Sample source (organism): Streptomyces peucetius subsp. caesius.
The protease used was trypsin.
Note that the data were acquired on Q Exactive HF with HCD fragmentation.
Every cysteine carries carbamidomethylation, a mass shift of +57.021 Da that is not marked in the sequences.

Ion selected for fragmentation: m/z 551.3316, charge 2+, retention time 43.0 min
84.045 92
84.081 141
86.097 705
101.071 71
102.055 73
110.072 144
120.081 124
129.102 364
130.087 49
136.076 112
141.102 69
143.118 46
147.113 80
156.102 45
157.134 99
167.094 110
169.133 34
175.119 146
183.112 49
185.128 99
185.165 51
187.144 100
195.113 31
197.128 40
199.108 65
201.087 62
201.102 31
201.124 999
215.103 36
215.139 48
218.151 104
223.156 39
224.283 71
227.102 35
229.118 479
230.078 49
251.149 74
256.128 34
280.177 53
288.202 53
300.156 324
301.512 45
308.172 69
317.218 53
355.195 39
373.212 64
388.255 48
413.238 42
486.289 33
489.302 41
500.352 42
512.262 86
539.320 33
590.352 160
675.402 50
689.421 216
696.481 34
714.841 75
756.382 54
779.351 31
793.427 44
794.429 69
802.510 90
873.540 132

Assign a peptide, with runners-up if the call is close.
DIALVTTAVAK
Posterior probability: 0.99
Also possible: none

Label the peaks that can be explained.
84.081  immonium K-NH3
86.097  immonium L/I
129.102  y1-H2O+
130.087  y1-NH3+
147.113  y1+
157.134  int(IA-CO)
185.128  int(IA)
201.124  a2+
218.151  y2+
229.118  b2+
300.156  b3+
317.218  y3+
388.255  y4+
413.238  b4+
489.302  y5+
590.352  y6+
689.421  y7+
802.510  y8+
873.540  y9+